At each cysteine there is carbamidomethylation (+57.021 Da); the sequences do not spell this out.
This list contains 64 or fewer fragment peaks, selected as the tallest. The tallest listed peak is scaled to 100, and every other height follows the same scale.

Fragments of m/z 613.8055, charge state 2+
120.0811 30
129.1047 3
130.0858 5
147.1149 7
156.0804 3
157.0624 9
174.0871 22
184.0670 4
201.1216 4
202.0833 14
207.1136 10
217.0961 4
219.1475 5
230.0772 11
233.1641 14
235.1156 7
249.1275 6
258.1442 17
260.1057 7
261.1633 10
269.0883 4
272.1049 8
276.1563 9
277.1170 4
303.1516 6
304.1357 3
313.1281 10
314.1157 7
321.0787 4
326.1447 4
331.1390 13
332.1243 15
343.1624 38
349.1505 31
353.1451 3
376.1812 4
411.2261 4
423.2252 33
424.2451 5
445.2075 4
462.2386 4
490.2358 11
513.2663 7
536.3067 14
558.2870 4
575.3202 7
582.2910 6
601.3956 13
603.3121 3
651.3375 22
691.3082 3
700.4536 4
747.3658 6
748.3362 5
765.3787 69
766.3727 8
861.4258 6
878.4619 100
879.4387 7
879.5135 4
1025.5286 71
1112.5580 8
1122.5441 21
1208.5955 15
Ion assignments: 147.1149 [y1+], 276.1563 [y2+], 423.2252 [y3+], 536.3067 [y4+], 651.3375 [y5+], 765.3787 [y6+], 878.4619 [y7+], 1025.5286 [y8+], 513.2663 [y8++], 1112.5580 [y9+], 202.0833 [b2+], 349.1505 [b3+], 462.2386 [b4+], 691.3082 [b6+], 130.0858 [y1-NH3+], 258.1442 [y2-H2O+], 747.3658 [y6-H2O+], 861.4258 [y7-NH3+], 331.1390 [b3-H2O+], 332.1243 [b3-NH3+], 445.2075 [b4-NH3+], 174.0871 [a2+], 230.0772 [internal ND], 277.1170 [internal FE], 343.1624 [internal IND], 120.0811 [F immonium]
Sequence: NSFINDIFEK, probability 99%
Modifications: none | Monoisotopic mass: 1225.5979 Da | Mass error: -1.2 ppm | Matched intensity: 69% | Backbone bonds with an ion: 9 of 9 | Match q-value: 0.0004 | Precursor neutral mass: 1225.596 Da | Order not fixed by the main ion series: none

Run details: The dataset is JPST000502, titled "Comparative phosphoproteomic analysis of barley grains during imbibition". Sample details: organism: Hordeum vulgare; strain: Golden Promise; material: embryo; extract: phosphopeptide enrichment (HAMMOC, titania). The protease here was trypsin. Acquisition instrument: TripleTOF 5600.